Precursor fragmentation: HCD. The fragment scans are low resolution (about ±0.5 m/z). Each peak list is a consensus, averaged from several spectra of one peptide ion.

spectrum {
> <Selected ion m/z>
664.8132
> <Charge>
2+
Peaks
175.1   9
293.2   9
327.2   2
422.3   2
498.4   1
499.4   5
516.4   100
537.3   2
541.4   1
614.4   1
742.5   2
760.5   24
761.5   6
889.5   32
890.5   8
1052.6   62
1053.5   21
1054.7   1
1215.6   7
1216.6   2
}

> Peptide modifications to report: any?
No modifications to list.

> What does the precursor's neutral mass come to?
1327.612 Da, calculated as (m/z − 1.00728) × 2.

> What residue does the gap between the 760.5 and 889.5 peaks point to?
The observed gap, 129.0, agrees with the residue mass of glutamate (E), 129.0.

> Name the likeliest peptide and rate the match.
LYYEEDPMLR (near certain)

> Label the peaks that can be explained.
y_4+ 516.4
y_8+ 1052.6
y_7+ 889.5
y_6+ 760.5
y_8+ iso1 1053.5
y_1+ 175.1
y_7+ iso1 890.5
y_9+ 1215.6
y_6+ iso1 761.5
y_4-NH3+ 499.4
y_9+ iso1 1216.6
b_3-H2O+ 422.3
y_6-H2O+ 742.5
y_4-H2O+ 498.4
y_5-NH3+ 614.4
a_4+ 541.4

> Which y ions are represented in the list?
y1, y4, y6, y7, y8 and y9.